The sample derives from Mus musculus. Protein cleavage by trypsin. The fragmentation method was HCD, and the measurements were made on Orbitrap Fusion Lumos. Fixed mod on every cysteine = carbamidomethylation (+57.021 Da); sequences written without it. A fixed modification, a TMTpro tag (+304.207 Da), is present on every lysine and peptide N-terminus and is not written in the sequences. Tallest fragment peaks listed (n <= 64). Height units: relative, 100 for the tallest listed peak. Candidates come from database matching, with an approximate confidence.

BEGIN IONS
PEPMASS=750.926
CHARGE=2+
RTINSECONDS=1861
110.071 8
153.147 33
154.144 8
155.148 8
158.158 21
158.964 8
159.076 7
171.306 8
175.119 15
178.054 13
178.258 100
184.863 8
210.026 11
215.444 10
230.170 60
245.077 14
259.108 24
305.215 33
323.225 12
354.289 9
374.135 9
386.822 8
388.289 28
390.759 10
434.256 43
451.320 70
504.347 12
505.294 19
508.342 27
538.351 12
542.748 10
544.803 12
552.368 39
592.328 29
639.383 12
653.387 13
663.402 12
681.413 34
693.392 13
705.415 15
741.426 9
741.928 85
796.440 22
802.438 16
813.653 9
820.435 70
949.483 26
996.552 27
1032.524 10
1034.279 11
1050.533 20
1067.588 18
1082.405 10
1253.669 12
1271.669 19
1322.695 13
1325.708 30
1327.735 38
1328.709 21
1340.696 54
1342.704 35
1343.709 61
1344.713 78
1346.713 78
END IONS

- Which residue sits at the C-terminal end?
  Lysine (K)

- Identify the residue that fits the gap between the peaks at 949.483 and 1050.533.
  The step is 101.050; threonine (T) has residue mass 101.048 and matches it.

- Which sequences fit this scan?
  EASLDETK
Confidence: 0.99

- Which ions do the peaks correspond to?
  305.22 whole tag, 434.26 b1, 451.32 y1, 505.29 b2, 552.37 y2, 592.33 b3, 663.40 y3-H2O, 681.41 y3, 705.42 b4, 741.93 prec-H2O++, 796.44 y4, 802.44 b5-H2O, 820.44 b5, 949.48 b6, 996.55 y6, 1032.52 b7-H2O, 1050.53 b7, 1067.59 y7

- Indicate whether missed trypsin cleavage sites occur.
  No.

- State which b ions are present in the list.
  b1, b2, b3, b4, b5, b6 and b7.

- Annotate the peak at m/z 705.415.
  m/z 705.415 corresponds to b4, i.e. the first 4 residues (EASL), charge 1+.